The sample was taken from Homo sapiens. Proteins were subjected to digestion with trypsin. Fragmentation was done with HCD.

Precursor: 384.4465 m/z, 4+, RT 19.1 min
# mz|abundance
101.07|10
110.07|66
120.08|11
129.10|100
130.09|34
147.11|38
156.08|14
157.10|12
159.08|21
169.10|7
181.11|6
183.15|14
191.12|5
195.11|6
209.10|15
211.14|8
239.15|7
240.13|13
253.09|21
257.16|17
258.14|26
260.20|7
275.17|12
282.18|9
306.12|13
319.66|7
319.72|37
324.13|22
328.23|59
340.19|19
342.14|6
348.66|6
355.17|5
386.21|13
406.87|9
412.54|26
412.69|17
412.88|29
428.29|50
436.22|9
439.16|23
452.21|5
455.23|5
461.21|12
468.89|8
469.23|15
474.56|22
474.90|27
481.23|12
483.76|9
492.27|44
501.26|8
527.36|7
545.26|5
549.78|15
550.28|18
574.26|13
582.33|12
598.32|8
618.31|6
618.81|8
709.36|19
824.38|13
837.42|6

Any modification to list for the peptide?
Yes, report deamidation on N5.

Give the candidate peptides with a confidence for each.
  IDAHN[Deamidated]TRQPPEQK: 0.95

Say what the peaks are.
129.10 -> y1-18 | 110.07 -> H immonium | 492.27 -> y8(2+) | 147.11 -> y1 | 130.09 -> y1-17 | 412.88 -> y10(3+) iso1 | 474.90 -> y12(3+) iso1 | 412.54 -> y10(3+) | 258.14 -> y2-17 | 439.16 -> DAHN[Deamidated] internal | 324.13 -> DAH internal | 474.56 -> y12(3+) | 550.28 -> y9(2+) iso1 | 257.16 -> y2-18 | 469.23 -> b8(2+) | 549.78 -> y9(2+) | 386.21 -> TRQ internal | 275.17 -> y2 | 101.07 -> Q immonium | 483.76 -> y8-17(2+) | 436.22 -> y11(3+) | 598.32 -> y5 | 501.26 -> y4 | 618.81 -> y10(2+) iso1 | 618.31 -> y10(2+) | 452.21 -> QPPE internal

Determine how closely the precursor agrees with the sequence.
Error in ppm: +2.2 (calculated m/z 384.4457).

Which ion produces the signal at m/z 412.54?
m/z 412.54 is labelled y10(3+), which refers to the last 10 residues (HNTRQPPEQK), charge 3+.